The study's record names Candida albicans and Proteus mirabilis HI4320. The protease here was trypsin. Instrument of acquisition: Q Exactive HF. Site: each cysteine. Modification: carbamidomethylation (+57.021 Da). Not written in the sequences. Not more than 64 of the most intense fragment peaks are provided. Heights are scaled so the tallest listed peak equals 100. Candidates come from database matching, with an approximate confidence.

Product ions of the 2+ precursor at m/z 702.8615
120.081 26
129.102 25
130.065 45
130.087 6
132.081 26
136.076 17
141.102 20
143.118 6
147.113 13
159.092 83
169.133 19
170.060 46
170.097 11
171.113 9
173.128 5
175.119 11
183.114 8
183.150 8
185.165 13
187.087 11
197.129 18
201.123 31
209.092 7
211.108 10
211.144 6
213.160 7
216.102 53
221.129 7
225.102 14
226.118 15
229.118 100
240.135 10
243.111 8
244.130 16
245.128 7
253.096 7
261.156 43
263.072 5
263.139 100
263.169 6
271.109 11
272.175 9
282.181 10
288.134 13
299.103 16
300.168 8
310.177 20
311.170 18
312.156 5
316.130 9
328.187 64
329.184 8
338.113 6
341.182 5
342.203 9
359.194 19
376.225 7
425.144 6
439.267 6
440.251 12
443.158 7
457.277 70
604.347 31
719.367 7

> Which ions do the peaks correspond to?
y1	147.113
y2	261.156
y4	457.277
y5	604.347
y6	719.367
b2	316.130
y1-H2O	129.102
y1-NH3	130.087
y2-NH3	244.130
y4-H2O	439.267
y4-NH3	440.251
a2	288.134
internal PVN	311.170
internal LLD	342.203
imm(F)	120.081
imm(W)	159.092

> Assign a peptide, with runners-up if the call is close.
WEGSLLDFPVNK - 0.99